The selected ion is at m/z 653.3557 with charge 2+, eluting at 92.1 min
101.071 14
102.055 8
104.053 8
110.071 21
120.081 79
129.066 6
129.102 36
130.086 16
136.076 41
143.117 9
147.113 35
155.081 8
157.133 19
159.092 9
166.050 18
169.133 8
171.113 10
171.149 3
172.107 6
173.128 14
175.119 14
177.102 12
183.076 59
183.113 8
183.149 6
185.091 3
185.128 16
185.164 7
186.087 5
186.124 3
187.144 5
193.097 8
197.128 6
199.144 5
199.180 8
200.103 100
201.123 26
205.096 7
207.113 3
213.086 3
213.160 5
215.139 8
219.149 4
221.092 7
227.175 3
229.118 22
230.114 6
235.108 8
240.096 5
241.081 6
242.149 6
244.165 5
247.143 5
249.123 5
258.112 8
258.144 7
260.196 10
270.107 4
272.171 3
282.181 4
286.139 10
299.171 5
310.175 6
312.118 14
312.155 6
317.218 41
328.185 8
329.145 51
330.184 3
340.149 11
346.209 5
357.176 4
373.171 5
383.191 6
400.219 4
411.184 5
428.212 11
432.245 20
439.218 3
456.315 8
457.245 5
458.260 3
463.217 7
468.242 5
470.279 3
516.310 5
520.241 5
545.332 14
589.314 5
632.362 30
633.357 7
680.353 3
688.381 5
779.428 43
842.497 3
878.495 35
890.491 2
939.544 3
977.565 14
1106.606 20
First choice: AQEVVFSLDGLK 99%
Modifications: none | Chemical formula: C59H96N14O19 | Intensity explained: 67% | Bonds covered: 10 of 11 | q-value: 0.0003 | Precursor neutral mass: 1304.697 Da | Residues the ladder does not order: A1-Q2
Peak labels: 200.10 b2 | 120.08 immonium F | 183.08 b2-NH3 | 329.15 b3 | 779.43 y7 | 317.22 y3 | 129.10 y1-H2O | 878.50 y8 | 147.11 y1 | 632.36 y6 | 201.12 internal-SL | 229.12 internal-EV | 432.25 y4 | 1106.61 y10 | 130.09 y1-NH3 | 977.57 y9 | 101.07 immonium Q | 312.12 b3-NH3 | 545.33 y5 | 173.13 internal-SL-CO | 428.21 b4 | 260.20 y2 | 171.11 internal-GL | 286.14 internal-LDG | 143.12 internal-GL-CO | 235.11 internal-FS | 183.11 internal-SL-H2O | 102.06 immonium E | 328.19 internal-EVV | 463.22 internal-FSLD | 310.18 internal-EVV-H2O | 172.11 a2 | 247.14 internal-VF | 373.17 internal-SLDG | 199.14 internal-VV | 346.21 internal-VVF | 411.18 b4-NH3 | 400.22 a4 | 357.18 internal-QEV | 219.15 internal-VF-CO | 207.11 internal-FS-CO | 171.15 internal-VV-CO

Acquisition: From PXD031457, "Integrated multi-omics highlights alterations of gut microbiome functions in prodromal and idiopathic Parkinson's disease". The sample: organism: human gut metagenome; material: feces. Digestion enzyme: trypsin. MS instrument: Q Exactive HF.